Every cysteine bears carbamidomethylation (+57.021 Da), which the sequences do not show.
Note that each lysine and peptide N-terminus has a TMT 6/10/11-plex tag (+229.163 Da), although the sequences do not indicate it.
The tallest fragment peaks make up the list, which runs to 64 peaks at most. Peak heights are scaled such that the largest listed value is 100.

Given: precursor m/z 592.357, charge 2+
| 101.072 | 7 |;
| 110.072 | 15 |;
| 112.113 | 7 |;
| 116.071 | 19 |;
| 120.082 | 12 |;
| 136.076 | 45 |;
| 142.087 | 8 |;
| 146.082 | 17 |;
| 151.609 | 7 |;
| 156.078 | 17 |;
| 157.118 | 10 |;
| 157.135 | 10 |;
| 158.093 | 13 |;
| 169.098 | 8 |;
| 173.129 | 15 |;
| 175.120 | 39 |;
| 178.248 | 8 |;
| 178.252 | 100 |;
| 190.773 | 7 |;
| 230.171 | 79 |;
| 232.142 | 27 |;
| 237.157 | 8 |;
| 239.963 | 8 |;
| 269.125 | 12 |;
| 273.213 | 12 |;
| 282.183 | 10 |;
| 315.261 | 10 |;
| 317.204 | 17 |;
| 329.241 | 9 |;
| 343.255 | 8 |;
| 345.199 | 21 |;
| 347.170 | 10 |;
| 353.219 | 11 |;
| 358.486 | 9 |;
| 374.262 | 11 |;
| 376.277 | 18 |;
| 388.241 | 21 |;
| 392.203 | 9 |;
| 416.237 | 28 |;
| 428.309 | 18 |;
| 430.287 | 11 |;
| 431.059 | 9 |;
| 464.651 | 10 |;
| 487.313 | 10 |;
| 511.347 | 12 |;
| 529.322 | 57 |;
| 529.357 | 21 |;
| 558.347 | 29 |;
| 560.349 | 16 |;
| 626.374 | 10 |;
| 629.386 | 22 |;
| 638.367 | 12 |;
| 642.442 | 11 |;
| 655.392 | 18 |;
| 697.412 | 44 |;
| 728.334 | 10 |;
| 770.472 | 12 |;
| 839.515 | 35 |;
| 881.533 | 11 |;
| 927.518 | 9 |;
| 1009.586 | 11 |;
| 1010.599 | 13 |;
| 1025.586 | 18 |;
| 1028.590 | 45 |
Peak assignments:
175.120	y1 +R
655.392	y6
839.515	y8 +AL
345.199	b1 +N[Deamidated]
416.237	b2 +A
529.322	b3 +L
626.374	b4 +P
697.412	b5 +A
881.533	b7 +LA
1009.586	b8 +Q
158.093	y1-17
638.367	y6-17
317.204	a1
388.241	a2
282.183	int ALP
353.219	int ALPA
101.072	imm. Q
230.171	whole tag
1010.599	b8 13C
Matches:
#1 N[Deamidated]ALPALAQR [near certain, 99%]
Chemical formula: C49[13C]4H91N14[15N]O15; Monoisotopic mass: 1182.6924 Da; Backbone bonds with an ion: 7 of 8; Neutral mass: 1182.699 Da; Residues whose order the peaks leave open: L6-A7

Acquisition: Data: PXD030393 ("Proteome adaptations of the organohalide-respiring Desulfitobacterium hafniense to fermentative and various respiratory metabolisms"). Biological source: Desulfitobacterium hafniense DCB-2. Sample details: strain: DCB-2; material: cells; extract: OFF-Gel peptide fraction; fraction: 08. The digest was prepared with trypsin. Setup: Orbitrap Fusion Lumos, HCD.